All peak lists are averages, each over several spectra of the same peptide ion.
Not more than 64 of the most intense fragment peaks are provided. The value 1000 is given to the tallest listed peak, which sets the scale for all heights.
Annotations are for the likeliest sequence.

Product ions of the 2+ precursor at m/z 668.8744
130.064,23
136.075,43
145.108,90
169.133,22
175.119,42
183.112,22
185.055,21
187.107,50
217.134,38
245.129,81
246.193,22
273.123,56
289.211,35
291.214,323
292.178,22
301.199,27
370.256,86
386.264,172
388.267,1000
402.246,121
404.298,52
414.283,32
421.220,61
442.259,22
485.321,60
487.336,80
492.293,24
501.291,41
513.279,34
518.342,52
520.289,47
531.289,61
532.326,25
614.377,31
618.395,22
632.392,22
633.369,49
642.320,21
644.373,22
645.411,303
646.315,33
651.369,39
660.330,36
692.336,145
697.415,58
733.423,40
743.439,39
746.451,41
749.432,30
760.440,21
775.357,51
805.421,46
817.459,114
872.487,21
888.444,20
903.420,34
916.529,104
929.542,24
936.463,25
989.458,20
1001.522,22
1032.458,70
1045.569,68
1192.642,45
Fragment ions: 145.108 = intact tag; 175.119 = y_1; 292.178 = b_1; 421.220 = b_2; 492.293 = a_3; 520.289 = b_3; 532.326 = y_4; 645.411 = y_5; 692.336 = b_5; 760.440 = y_6; 805.421 = b_6; 817.459 = y_7; 916.529 = y_8; 936.463 = b_7; 1045.569 = y_9
Likeliest peptide: (+144.10)-FEVGDIMLIR (0.99)
Molecular formula: C58[13C]3H101N14[15N]O16S

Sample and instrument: The specimen is from Plasmodium falciparum. Fragmented using HCD.